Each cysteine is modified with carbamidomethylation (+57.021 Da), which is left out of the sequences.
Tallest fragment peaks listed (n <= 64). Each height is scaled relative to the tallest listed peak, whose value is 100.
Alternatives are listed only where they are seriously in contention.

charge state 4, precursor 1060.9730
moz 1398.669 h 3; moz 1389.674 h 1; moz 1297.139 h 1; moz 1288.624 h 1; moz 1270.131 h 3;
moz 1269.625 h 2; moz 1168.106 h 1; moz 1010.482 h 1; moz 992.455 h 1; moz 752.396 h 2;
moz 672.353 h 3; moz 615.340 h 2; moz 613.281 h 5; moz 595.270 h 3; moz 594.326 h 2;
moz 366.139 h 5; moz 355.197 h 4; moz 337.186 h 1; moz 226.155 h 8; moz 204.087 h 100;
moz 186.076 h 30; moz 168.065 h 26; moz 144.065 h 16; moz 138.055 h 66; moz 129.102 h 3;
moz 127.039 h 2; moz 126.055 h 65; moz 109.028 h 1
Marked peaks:
- HexNAc, 204.087
- HexNAc fragment, 138.055
- HexNAc-H2O, 186.076
- HexNAc-2H2O, 168.065
- HexNAc fragment, 144.065
- internal PK, 226.155
- b5, 613.281
- HexHexNAc, 366.139
- internal EPK, 355.197
- y6, 672.353
- b5-H2O, 595.270
- Y1(2+), 1398.669
- y5, 615.340
- internal PKEPAA, 594.326
- y12-NH3, 1269.625
- Y0(2+), 1297.139
- b10, 1010.482
- b10-H2O, 992.455
- internal EPK-H2O, 337.186
- y23(2+), 1168.106
Interpretation: EEPKEPAASAPEAQANSTLGPKEEL plus an N-glycan near 1648 Da; its composition is open, 0.90

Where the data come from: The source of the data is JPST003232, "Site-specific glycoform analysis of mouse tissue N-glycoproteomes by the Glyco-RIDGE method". Organism of origin: Mus musculus. Tissue proteins digested, glycopeptides enriched and desialylated (sialidase), optionally fractionated on ODS; analysed on monolithic column nanoLC with LTQ Orbitrap Velos, data-dependent HCD. The sample: material: pancreas. The proteins were cleaved with trypsin. Run on LTQ Orbitrap Velos.